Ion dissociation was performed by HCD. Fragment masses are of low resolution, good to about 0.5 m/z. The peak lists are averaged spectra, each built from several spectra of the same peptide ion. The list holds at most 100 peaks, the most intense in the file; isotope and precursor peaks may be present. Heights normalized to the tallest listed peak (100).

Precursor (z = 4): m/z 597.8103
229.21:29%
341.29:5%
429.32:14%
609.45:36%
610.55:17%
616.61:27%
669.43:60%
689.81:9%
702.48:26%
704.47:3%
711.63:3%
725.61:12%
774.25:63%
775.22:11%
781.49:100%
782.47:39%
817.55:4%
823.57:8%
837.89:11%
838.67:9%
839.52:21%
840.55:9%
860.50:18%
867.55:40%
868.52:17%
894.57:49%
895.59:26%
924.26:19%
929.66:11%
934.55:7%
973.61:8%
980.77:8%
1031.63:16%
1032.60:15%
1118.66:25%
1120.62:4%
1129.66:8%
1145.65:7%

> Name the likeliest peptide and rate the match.
#1 DIEALGDKPAFISHIGDISYAR - 99%

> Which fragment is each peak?
229.21 = b2, 341.29 = b3-NH3, 429.32 = b4, 609.45 = y5, 610.55 = y5 13C, 616.61 = y11++, 689.81 = y12++, 725.61 = y13++, 774.25 = y14++, 781.49 = y7, 782.47 = y7 13C, 837.89 = y15++, 894.57 = y8, 924.26 = y17++, 980.77 = y18++, 1031.63 = y9, 1118.66 = y10, 1129.66 = a11

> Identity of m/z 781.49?
At m/z 781.49: y7, corresponding to the last 7 residues (GDISYAR), charge 1+.

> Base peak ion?
The peak at m/z 781.49 belongs to y7, i.e. the last 7 residues (GDISYAR), charge 1+.